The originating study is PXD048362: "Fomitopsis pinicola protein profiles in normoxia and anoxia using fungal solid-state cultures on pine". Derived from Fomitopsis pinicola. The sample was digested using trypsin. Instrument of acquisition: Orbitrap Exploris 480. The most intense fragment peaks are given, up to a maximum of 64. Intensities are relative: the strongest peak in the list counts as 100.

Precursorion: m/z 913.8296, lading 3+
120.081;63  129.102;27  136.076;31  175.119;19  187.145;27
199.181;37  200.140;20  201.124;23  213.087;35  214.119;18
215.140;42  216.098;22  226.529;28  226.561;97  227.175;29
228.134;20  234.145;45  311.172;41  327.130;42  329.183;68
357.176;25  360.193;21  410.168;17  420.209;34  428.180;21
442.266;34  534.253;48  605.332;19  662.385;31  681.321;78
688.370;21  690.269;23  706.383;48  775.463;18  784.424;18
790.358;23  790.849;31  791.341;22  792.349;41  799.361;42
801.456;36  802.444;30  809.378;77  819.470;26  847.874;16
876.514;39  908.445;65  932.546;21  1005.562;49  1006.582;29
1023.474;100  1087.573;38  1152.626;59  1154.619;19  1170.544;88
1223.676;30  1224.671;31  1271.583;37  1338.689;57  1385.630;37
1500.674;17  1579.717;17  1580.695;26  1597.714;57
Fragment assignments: 120.081 is imm(F), 175.119 is y1+, 199.181 is a2+, 227.175 is b2+, 1087.573 is y10+, 1154.619 is b22++
Top candidate: LLPHSLEFFVPATSLGGVESLIEQR (prob. 0.60)
Measured neutral mass: 2738.467 Da
Looks chimeric with: LTNLYTLIVNPDNTFDVQFNGESK [z=3] - 215.140 is b2+, 234.145 is y2+, 329.183 is b3+, 420.209 is y4+, 442.266 is b4+, 534.253 is y5+, 605.332 is b5+, 681.321 is y6+, 809.378 is y7+, 908.445 is y8+, 932.546 is b8+, 1023.474 is y9+, 1170.544 is y10+, 1271.583 is y11+, 1385.630 is y12+, 1597.714 is y14+